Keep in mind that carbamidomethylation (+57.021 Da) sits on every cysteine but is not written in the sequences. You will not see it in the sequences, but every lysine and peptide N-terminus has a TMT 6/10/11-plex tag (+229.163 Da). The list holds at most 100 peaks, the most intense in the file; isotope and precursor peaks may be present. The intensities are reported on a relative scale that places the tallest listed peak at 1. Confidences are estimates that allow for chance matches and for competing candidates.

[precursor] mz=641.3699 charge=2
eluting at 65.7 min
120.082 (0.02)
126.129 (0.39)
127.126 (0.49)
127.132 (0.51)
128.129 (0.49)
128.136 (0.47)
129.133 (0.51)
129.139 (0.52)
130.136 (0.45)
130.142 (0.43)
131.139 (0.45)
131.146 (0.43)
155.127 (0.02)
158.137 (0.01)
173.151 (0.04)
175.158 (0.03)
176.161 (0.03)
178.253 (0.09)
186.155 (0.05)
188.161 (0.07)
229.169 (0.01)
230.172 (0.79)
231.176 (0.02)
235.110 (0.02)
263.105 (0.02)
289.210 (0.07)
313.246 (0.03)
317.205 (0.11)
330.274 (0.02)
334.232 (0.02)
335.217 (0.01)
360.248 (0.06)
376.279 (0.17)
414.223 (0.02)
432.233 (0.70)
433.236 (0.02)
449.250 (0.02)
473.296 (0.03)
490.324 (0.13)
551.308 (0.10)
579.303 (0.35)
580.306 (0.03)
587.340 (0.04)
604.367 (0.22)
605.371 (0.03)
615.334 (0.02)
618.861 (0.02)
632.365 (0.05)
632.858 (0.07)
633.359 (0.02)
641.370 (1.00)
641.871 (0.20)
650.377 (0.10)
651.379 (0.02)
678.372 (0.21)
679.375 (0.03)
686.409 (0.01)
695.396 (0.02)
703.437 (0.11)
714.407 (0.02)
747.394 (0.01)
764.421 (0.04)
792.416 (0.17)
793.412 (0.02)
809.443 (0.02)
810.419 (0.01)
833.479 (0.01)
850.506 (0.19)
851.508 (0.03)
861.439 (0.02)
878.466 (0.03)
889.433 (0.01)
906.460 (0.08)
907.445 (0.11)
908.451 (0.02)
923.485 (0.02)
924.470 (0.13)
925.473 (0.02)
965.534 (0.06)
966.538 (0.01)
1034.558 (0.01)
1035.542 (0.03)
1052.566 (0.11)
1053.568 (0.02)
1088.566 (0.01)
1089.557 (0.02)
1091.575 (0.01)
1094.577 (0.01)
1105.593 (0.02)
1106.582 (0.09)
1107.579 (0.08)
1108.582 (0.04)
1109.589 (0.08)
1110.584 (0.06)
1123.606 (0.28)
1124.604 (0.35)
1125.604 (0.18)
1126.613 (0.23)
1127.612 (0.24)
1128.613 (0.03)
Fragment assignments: y1 +K = 376.279 | y2 +N = 490.324 | y3 +N = 604.367 | y4 +V = 703.437 | y5 +F = 850.506 | y6 +D = 965.534 | b1 +S = 317.205 | b2 +D = 432.233 | b3 +F = 579.303 | b4 +V = 678.372 | b5 +N = 792.416 | b6 +N = 906.460 | y2-NH3 = 473.296 | y3-NH3 = 587.340 | y4-NH3 = 686.409 | y5-NH3 = 833.479 | b2-H2O = 414.223 | b6-NH3 = 889.433 | a1 = 289.210 | a3 = 551.308 | a4 = 650.377 | a5 = 764.421 | a6 = 878.466 | prec-H2O^2 = 632.365 | prec-NH3^2 = 632.858 | prec^2 = 641.370 | DF-CO internal = 235.110 | DF internal = 263.105 | immonium F = 120.082 | intact tag = 230.172 | reporter ion = 126.129 | reporter ion = 127.126 | reporter ion = 127.132 | reporter ion = 128.129 | reporter ion = 128.136 | reporter ion = 129.133 | reporter ion = 129.139 | reporter ion = 130.136 | reporter ion = 130.142 | reporter ion = 131.139 | reporter ion = 131.146 | intact tag+i = 231.176 | b2+i = 433.236 | b3+i = 580.306 | y3+i = 605.371 | prec-NH3^2+i = 633.359 | prec^2+i = 641.871 | a4+i = 651.379 | b4+i = 679.375 | b5+i = 793.412 | y5+i = 851.508 | y6+i = 966.538
Call: SDFVNNK, probability 99%
Error: +9.5 ppm
Share of listed intensity explained: 79%
Bonds covered: 6 of 6
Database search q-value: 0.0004
Source protein: Geranylgeranyl pyrophosphate synthase-like protein (Dhaf_0098, B8FY62)
Protein positions: 221-227
Species: Desulfitobacterium hafniense
Neutral mass: 1280.725 Da

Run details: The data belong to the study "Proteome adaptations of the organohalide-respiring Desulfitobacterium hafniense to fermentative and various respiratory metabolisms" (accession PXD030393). The sample analysed here came from Desulfitobacterium hafniense DCB-2. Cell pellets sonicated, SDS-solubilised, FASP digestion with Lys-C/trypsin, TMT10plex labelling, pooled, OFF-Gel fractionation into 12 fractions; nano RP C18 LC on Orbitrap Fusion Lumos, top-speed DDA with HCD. Protein cleavage by trypsin. For these measurements the instrument was Orbitrap Fusion Lumos and fragmentation was done by HCD.